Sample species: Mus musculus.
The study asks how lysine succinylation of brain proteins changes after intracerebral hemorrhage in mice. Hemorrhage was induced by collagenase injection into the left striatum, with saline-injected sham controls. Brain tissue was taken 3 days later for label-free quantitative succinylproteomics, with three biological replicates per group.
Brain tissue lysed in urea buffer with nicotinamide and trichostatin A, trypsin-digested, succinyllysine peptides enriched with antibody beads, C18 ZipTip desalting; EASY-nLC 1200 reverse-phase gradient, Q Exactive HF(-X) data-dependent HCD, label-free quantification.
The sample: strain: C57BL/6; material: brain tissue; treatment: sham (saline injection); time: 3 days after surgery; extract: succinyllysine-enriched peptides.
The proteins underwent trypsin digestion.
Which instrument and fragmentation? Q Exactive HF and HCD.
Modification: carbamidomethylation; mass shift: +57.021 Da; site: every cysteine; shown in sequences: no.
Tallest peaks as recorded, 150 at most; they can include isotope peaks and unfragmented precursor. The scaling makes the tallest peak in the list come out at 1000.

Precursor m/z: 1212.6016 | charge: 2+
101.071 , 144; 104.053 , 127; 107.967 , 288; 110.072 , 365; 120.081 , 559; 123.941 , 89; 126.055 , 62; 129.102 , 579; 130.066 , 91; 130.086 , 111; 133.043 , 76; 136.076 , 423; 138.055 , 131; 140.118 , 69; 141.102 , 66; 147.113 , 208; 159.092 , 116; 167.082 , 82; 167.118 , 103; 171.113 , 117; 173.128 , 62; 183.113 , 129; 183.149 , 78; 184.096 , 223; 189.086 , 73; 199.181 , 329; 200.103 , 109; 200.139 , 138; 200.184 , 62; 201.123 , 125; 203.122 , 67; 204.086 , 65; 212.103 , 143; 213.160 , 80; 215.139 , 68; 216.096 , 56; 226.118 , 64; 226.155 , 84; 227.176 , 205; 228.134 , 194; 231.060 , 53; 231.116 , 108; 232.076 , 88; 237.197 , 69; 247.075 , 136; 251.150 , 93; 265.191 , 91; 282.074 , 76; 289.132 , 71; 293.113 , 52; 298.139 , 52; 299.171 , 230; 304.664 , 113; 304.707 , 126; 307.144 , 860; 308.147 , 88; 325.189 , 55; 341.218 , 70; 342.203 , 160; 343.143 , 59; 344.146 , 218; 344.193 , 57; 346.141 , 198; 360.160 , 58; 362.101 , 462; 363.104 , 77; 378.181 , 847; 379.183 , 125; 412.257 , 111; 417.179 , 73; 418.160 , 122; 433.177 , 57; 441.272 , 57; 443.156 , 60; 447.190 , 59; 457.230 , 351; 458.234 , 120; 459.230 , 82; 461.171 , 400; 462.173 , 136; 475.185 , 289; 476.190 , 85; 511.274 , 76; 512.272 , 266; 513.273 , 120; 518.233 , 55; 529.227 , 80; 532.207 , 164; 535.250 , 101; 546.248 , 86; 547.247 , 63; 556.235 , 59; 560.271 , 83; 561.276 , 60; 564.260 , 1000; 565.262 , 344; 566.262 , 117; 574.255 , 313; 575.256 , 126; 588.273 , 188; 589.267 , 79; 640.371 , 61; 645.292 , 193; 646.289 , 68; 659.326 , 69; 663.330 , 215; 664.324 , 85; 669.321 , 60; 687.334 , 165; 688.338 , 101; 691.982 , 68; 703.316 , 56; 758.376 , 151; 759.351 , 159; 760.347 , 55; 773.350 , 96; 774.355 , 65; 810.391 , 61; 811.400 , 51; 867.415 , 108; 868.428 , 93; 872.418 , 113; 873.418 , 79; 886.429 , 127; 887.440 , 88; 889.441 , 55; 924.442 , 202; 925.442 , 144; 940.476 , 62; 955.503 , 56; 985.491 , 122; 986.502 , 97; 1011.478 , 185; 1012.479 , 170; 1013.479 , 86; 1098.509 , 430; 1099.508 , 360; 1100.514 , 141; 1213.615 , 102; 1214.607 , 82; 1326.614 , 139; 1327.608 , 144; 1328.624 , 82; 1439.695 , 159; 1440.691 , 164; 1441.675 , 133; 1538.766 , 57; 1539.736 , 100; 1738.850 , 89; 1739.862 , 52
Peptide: LIDDMVAQVLK(+100.02)SSGGFVWACK, probability 0.99
Modified residues: succinylation on K11 | Elemental formula: C108H170N26O33S2 | Theoretical neutral mass: 2423.1865 Da | Error: +0.9 ppm | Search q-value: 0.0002 | Taxon: Mus musculus | Observed mass: 2423.189 Da
Peaks accounted for:
m/z 101.071: imm(Q)
m/z 104.053: imm(M)
m/z 120.081: imm(F)
m/z 129.102: y1-H2O
m/z 130.086: y1-NH3
m/z 133.043: imm(C(cam))
m/z 147.113: y1
m/z 159.092: imm(W)
m/z 171.113: int(VA)
m/z 199.181: a2
m/z 200.103: int(AQ)
m/z 200.139: int(QV-CO)
m/z 200.184: a2 iso1
m/z 203.122: int(MV-CO)
m/z 213.160: int(VL)
m/z 227.176: b2
m/z 228.134: int(QV)
m/z 231.060: int(DD)
m/z 231.116: int(MV)
m/z 232.076: int(AC)
m/z 247.075: int(DM)
m/z 289.132: y2-H2O
m/z 299.171: int(VAQ)
m/z 307.144: y2
m/z 308.147: y2 iso1
m/z 341.218: int(QVL)
m/z 342.203: b3
m/z 344.146: int(IDD)
m/z 346.141: int(DMV)
m/z 362.101: int(DDM)
m/z 363.104: int(DDM) iso1
m/z 378.181: y3
m/z 379.183: y3 iso1
m/z 412.257: int(AQVL)
m/z 417.179: int(DMVA)
m/z 441.272: int(VLK(+100.02))
m/z 457.230: b4
m/z 458.234: b4 iso1
m/z 461.171: int(DDMV)
m/z 462.173: int(DDMV) iso1
m/z 475.185: int(IDDM)
m/z 476.190: int(IDDM) iso1
m/z 546.248: y4-H2O
m/z 547.247: y4-H2O iso1
m/z 564.260: y4
m/z 565.262: y4 iso1
m/z 566.262: y4 iso2
m/z 588.273: b5
m/z 663.330: y5
m/z 669.321: b6-H2O
m/z 687.334: b6
m/z 688.338: b6 iso1
m/z 758.376: b7
m/z 810.391: y6
m/z 811.400: y6 iso1
m/z 867.415: y7
m/z 886.429: b8
m/z 887.440: b8 iso1
m/z 924.442: y8
m/z 925.442: y8 iso1
m/z 985.491: b9
m/z 986.502: b9 iso1
m/z 1011.478: y9
m/z 1012.479: y9 iso1
m/z 1013.479: y9 iso2
m/z 1098.509: y10
m/z 1099.508: y10 iso1
m/z 1100.514: y10 iso2
m/z 1326.614: y11
m/z 1327.608: y11 iso1
m/z 1439.695: y12
m/z 1440.691: y12 iso1
m/z 1538.766: y13